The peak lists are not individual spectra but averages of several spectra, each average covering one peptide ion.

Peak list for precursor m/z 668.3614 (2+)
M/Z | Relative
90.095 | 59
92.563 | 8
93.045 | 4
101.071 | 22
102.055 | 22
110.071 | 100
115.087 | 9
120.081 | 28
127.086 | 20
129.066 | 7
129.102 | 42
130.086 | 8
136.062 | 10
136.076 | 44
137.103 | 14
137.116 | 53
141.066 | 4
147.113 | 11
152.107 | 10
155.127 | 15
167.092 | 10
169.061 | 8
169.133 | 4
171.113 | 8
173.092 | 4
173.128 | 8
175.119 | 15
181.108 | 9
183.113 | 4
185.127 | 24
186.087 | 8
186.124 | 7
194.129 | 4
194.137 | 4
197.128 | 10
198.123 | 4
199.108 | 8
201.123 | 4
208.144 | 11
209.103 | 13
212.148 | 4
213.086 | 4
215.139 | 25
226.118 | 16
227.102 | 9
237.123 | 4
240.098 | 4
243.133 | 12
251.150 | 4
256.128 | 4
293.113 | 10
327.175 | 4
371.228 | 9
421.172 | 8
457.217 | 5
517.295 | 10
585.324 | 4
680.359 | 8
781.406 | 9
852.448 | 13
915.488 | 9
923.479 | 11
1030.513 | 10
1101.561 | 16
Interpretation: LEK(+42.01)AATYEQIK
Conf.: 0.98
Other contenders: n/a
Modifications: acetylation on K3 | Chemical formula: C60H98N14O20 | Explained intensity: 28% | Bond coverage: 7 of 10
Marked peaks:
imm Y	136.076
y1-H2O	129.102
a2	215.139
imm Q	101.071
imm E	102.055
y7	852.448
b2	243.133
y8	923.479
y1	147.113
y4	517.295
y6	781.406
y3-NH3	371.228
y5	680.359
y1-NH3	130.086

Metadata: The sample material stems from Escherichia coli. Precursor fragmentation: HCD.